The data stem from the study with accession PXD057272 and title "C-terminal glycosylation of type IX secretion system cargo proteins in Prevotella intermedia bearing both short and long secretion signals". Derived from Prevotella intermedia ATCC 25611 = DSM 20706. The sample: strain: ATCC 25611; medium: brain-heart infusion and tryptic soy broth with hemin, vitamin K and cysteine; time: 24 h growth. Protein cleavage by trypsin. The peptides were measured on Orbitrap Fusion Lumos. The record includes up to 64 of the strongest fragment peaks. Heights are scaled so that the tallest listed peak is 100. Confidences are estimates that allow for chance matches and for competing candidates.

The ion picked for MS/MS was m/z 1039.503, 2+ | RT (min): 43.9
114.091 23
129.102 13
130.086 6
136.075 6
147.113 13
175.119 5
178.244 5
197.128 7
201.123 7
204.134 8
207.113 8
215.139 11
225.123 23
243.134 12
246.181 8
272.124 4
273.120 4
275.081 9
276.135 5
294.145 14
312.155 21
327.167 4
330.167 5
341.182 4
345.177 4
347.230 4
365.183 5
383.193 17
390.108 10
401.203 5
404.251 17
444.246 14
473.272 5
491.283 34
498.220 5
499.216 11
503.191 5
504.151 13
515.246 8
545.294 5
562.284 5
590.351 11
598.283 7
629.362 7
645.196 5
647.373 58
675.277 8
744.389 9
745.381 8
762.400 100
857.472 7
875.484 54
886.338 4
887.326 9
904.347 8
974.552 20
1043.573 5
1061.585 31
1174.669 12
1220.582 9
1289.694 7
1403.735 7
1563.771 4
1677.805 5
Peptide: (+42.01)-VTSANC(+57.02)NDLSVIDGVSGTVK, leaning
Measured neutral mass: 2076.991 Da
Fragment assignments: 114.091: a1, 129.102: y1-H2O, 130.086: y1-NH3, 147.113: y1, 201.123: internal LS, 215.139: a2, 225.123: b2-H2O, 243.134: b2, 246.181: y2, 272.124: internal DGV, 273.120: internal SAN, 275.081: internal NC(+57.02), 312.155: b3-H2O, 330.167: b3, 345.177: internal VSGT, 347.230: y3, 383.193: b4-H2O, 390.108: internal C(+57.02)ND, 401.203: b4, 404.251: y4, 473.272: y5-H2O, 491.283: y5, 498.220: b5-NH3, 503.191: internal C(+57.02)NDL, 504.151: internal NC(+57.02)ND, 515.246: b5, 590.351: y6, 629.362: y7-H2O, 647.373: y7, 675.277: b6, 744.389: y8-H2O, 762.400: y8, 857.472: y9-H2O, 875.484: y9, 886.338: b8-H2O, 887.326: b8-NH3, 904.347: b8, 974.552: y10, 1043.573: y11-H2O, 1061.585: y11, 1174.669: y12, 1289.694: y13, 1403.735: y14, 1563.771: y15, 1677.805: y16